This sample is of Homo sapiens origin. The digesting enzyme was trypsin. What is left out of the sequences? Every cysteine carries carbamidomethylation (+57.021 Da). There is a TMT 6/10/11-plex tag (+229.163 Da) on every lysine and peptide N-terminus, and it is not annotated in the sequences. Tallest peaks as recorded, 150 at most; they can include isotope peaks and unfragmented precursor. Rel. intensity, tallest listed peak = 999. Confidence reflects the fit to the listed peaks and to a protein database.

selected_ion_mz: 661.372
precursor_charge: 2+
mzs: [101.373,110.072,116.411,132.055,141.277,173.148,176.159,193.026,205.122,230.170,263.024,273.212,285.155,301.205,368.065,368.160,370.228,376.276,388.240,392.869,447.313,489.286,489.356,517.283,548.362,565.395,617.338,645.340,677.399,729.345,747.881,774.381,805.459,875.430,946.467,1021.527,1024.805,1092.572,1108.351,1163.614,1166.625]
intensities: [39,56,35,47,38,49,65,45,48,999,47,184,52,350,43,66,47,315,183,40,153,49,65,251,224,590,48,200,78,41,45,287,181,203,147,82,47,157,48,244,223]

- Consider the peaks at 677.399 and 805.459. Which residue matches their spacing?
  The gap equals 128.060 and corresponds to glutamine (Q), which has a residue mass of 128.059.

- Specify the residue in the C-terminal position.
  Lysine, symbol K.

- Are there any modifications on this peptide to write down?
  No, there is none to report.

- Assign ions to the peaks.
  376.276 (y1 +K) | 447.313 (y2 +A) | 548.362 (y3 +T) | 677.399 (y4 +E) | 805.459 (y5 +Q) | 1021.527 (y7 +SE) | 301.205 (b1 +A) | 388.240 (b2 +S) | 517.283 (b3 +E) | 645.340 (b4 +Q) | 774.381 (b5 +E) | 875.430 (b6 +T) | 946.467 (b7 +A) | 370.228 (b2-H2O) | 273.212 (a1) | 489.286 (a3) | 230.170 (tag ion)

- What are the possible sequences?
  ASEQETAK
Reliability: secure
Alternatives: nothing close

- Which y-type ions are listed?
  y1, y2, y3, y4, y5 and y7.

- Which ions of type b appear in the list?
  b1, b2, b3, b4, b5, b6 and b7.